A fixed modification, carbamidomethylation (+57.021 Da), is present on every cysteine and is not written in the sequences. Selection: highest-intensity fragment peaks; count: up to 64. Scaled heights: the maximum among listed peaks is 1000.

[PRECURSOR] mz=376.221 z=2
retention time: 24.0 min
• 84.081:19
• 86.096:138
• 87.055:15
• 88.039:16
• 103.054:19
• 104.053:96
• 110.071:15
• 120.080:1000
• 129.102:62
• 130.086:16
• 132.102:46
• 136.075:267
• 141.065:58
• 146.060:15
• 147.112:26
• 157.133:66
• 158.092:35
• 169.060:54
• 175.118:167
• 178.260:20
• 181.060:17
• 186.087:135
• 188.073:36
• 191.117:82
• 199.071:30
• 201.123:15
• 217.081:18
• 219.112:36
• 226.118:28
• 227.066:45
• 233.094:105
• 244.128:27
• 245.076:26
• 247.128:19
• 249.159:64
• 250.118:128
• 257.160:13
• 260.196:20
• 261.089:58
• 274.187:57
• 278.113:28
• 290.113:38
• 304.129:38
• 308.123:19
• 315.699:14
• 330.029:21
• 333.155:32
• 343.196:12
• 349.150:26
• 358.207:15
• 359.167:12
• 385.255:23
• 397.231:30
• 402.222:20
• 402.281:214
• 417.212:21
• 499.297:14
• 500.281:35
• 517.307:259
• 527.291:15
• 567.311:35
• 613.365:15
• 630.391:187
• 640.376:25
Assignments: immonium K-17 (84.081); immonium L/I (86.096); y1-18 (129.102); y1-17 (130.086); immonium Y (136.075); y1 (147.112); a2 (157.133); y2 (260.196); y5 (567.311)
Top hit: ALGSYIK (prob. 90%)
Modified residues: none
Explained intensity: 15%
Residues whose order the peaks leave open: A1-L2, G3-Y5
Another precursor seems to contribute: FANYIDKVR, charge 3, m/z 375.87; its peaks: y1 (175.118); b2 (219.112); y2 (274.187); b3 (333.155); y3 (402.281); y4 (517.307); y5 (630.391)

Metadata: The peptides result from digestion with trypsin. Peptides were fragmented with HCD and the spectra were recorded on Orbitrap Fusion Lumos.